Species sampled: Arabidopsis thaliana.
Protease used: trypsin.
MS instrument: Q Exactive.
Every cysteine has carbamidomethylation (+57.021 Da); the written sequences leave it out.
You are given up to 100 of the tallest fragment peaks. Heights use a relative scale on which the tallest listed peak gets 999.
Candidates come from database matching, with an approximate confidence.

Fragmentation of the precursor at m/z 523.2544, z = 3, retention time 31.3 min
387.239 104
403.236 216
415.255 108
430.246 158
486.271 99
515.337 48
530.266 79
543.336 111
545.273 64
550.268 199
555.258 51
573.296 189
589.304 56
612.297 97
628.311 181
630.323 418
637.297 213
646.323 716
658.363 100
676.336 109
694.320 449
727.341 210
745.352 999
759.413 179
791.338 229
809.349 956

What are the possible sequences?
  TDKPFGIN(deam)GSM(ox)DLR | 0.99

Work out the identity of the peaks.
y3 = 403.236, y4 = 550.268, y5 = 637.297, y6 = 694.320, y7 = 809.349, y11(2+) = 612.297, y12(2+) = 676.336, b5 = 589.304, b6 = 646.323, b7 = 759.413, y4-CH4SO = 486.271, y6-CH4SO = 630.323, y7-CH4SO = 745.352, y7-H2O = 791.338, y10-NH3(2+) = 555.258, b6-H2O = 628.311, internal-KPFG = 430.246, internal-PFGIN(deam) = 530.266

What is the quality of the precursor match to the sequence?
Calculation gives m/z 523.2522, hence an error of +4.2 ppm.